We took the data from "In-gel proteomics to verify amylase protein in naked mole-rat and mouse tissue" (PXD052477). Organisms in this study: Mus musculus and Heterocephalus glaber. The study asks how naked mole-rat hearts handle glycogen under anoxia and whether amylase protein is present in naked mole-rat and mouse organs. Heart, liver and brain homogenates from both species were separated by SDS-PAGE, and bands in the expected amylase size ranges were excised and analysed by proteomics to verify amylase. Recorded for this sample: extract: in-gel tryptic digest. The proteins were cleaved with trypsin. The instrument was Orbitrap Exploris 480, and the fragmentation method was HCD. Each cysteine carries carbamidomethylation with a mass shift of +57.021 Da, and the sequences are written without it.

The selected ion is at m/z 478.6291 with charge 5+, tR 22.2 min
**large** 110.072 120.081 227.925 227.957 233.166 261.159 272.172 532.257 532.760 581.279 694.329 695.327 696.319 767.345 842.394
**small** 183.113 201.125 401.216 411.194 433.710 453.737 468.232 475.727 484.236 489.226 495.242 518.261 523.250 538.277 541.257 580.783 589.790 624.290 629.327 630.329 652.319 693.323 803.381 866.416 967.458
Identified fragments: y2+ 272.172, y3+ 401.216, y4+ 538.277, y5+ 652.319, y6+ 767.345, y7+ 866.416, y7++ 433.710, y8+ 967.458, y8++ 484.236, y9++ 532.760, b9++ 541.257, b10++ 589.790, y8-NH3++ 475.727, b6-NH3+ 693.323, b7-H2O++ 411.194, b8-NH3++ 468.232, b9-H2O++ 532.257, b10-H2O++ 580.783, b10-NH3++ 581.279, b14-NH3++ 803.381, a2+ 201.125, imm. H 110.072
Assignment: EVDHTKELEPM(+15.99)PTVDNHEPR
ID confidence: 99%
Other candidates: none found
Calculated monoisotopic mass: 2388.1016 Da | Bonds covered: 10 of 19 | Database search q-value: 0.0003